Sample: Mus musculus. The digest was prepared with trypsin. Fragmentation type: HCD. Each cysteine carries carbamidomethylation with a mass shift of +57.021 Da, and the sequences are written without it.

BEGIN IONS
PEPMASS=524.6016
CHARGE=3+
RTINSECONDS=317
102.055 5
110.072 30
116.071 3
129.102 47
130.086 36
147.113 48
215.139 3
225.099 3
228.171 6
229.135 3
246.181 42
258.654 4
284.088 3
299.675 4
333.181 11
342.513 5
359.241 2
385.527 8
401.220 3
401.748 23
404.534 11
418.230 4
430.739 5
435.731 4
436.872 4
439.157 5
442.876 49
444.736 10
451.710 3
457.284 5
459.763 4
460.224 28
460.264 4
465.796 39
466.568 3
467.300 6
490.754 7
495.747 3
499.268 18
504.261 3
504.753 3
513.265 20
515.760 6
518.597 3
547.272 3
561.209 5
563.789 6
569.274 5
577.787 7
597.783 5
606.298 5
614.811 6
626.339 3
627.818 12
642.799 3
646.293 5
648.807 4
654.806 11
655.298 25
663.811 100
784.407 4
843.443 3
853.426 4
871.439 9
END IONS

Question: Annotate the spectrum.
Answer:
* 147.113 = y(1) +K
* 246.181 = y(2) +V
* 418.230 = y(4) +GD
* 547.272 = y(5) +E
* 229.135 = b(4)²⁺
* 401.220 = b(8)²⁺
* 444.736 = b(9)²⁺ +S
* 513.265 = b(10)²⁺ +H
* 577.787 = b(11)²⁺ +E
* 606.298 = b(12)²⁺ +G
* 663.811 = b(13)²⁺ +D
* 129.102 = y(1)-H2O
* 130.086 = y(1)-NH3
* 228.171 = y(2)-H2O
* 626.339 = b(6)-NH3
* 784.407 = b(8)-NH3
* 871.439 = b(9)-NH3
* 435.731 = b(9)-H2O²⁺
* 504.261 = b(10)-H2O²⁺
* 504.753 = b(10)-NH3²⁺
* 569.274 = b(11)-NH3²⁺
* 597.783 = b(12)-NH3²⁺
* 654.806 = b(13)-H2O²⁺
* 655.298 = b(13)-NH3²⁺
* 518.597 = prec-H2O³⁺
* 225.099 = internal SH
* 439.157 = internal HEGD
* 102.055 = Imm-E
* 110.072 = Imm-H

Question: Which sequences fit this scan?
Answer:
1. GSRRSVSASHEGDVK (99%)

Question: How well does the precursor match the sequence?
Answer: Against the calculated m/z of 524.6010, the error is +1.1 ppm.

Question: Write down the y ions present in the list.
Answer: y1, y2, y4 and y5.

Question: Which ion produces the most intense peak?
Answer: The peak at m/z 663.811 comes from b(13)²⁺, that is, the first 13 residues (GSRRSVSASHEGD), charge 2+.